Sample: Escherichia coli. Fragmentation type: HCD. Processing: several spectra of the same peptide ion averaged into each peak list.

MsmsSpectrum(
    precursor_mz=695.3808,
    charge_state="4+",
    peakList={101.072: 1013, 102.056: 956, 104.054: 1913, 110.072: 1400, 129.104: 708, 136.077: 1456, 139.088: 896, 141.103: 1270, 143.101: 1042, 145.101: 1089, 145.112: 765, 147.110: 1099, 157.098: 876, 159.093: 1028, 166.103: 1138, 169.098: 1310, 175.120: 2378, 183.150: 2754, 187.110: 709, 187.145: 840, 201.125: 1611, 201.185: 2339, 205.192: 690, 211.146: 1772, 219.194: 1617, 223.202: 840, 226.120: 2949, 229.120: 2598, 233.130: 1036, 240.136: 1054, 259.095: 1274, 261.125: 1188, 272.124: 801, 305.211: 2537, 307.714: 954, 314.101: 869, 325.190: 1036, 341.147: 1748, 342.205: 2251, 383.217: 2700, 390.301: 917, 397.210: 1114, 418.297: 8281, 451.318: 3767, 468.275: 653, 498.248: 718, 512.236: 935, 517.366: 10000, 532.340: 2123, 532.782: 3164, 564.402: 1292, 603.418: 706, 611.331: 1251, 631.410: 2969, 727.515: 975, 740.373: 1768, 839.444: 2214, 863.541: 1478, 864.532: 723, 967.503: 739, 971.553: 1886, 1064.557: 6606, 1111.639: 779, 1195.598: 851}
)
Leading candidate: [+304.2054]-IVPLADDTILDLMPQVEIDAHR
Est. probability: 0.99
Modified residues: an iTRAQ 8-plex tag on the N-terminus; Bonds covered: 11 of 21; Organism: Escherichia coli
Identified fragments:
m/z 101.072: imm(Q)
m/z 102.056: imm(E)
m/z 104.054: imm(M)
m/z 110.072: imm(H)
m/z 175.120: y1
m/z 183.150: internal PL-CO
m/z 201.125: internal LD-CO
m/z 211.146: internal PL
m/z 226.120: internal PQ
m/z 229.120: internal LD
m/z 305.211: cleaved tag
m/z 325.190: internal PQV
m/z 342.205: internal ILD
m/z 383.217: y3
m/z 390.301: a1
m/z 397.210: internal PLAD
m/z 418.297: b1
m/z 498.248: y4
m/z 512.236: internal PLADD
m/z 517.366: b2
m/z 532.782: y9^2
m/z 611.331: y5
m/z 740.373: y6
m/z 839.444: y7
m/z 967.503: y8
m/z 1064.557: y9
m/z 1111.639: b8-H2O
m/z 1195.598: y10